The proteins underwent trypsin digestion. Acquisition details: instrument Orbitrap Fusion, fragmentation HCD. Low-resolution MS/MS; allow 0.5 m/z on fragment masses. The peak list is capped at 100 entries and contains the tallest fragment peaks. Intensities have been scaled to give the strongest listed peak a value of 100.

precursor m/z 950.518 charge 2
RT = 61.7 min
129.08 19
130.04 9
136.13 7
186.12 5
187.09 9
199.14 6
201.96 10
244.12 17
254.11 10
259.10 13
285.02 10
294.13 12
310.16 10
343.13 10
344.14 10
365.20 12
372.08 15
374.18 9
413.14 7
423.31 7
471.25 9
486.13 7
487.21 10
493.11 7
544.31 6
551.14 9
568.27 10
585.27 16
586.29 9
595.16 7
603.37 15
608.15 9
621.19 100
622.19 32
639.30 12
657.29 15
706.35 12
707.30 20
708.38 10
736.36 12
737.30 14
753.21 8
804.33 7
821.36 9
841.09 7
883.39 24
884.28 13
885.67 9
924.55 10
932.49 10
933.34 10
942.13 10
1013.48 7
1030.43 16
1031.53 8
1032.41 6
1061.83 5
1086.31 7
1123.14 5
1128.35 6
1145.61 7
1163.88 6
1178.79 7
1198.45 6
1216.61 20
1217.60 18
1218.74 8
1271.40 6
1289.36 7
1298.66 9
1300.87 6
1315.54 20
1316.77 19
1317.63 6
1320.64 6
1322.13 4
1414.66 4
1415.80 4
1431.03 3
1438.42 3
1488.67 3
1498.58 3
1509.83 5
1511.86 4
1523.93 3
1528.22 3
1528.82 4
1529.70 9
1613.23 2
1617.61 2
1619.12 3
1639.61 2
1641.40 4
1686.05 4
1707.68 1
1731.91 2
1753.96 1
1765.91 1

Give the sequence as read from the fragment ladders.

Neutral mass 1899.021 Da (precursor m/z 950.518, 2+).

For the y series, read from the C-terminus and start from water plus a proton (19.018):
y? 374.18: +355.16 = a gap, left open
y? 487.21: +113.03 = L/I
y? 883.39: +396.18 = a gap, left open
y? 1030.43: +147.04 = F
y? 1145.61: +115.18 = D
y? 1216.61: +71.00 = A
y? 1315.54: +98.93 = V
y? 1414.66: +99.12 = V
y? 1528.82: +114.16 = N
Gap between the last y ion and the whole peptide (MH+): 371.21 = a gap, left open

The b series is read from the N-terminus and starts from a proton (1.007):
b2 201.96: +200.95 = possibly N + S
b3 259.10: +57.14 = G
b4 372.08: +112.98 = L/I
b5 486.13: +114.05 = N
b6 585.27: +99.14 = V
b? 1639.61: +1054.34 = a gap, left open
b? 1753.96: +114.35 = N
From: last b ion; to: whole peptide (MH+ - H2O); difference: 128.06 = K/Q

b 1639.61 plus y 374.18 differs from the neutral mass plus two protons by 112.75 = L/I

Partial sequence: <gap 200.95>GLNVVADF<gap 396.18>LLN(K/Q). L = Leu or Ile.

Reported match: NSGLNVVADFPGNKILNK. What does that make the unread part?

200.95 Da is NS, whose residues add up to 201.075.
396.18 Da is PGNK, whose residues add up to 396.212.
Calculated mass 1899.021 Da; observed 1899.021 Da.

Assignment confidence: almost certain, 99%
Peak labels: y3 (374.18); y4 (487.21); y8 (883.39); y9 (1030.43); y10 (1145.61); y11 (1216.61); y12 (1315.54); y13 (1414.66); y14 (1528.82); y15(2+) (821.36); b2 (201.96); b3 (259.10); b4 (372.08); b5 (486.13); b6 (585.27); b16 (1639.61); b17 (1753.96); y1-18 (129.08); y2-17 (244.12); y9-17 (1013.48); y11-18 (1198.45); y12-17 (1298.66); y14-17 (1511.86); b6-17 (568.27); b8-18 (737.30); b15-17 (1509.83); a4 (344.14); y8 13C (884.28); y9 13C (1031.53); y11 13C (1217.60); y13 13C (1415.80)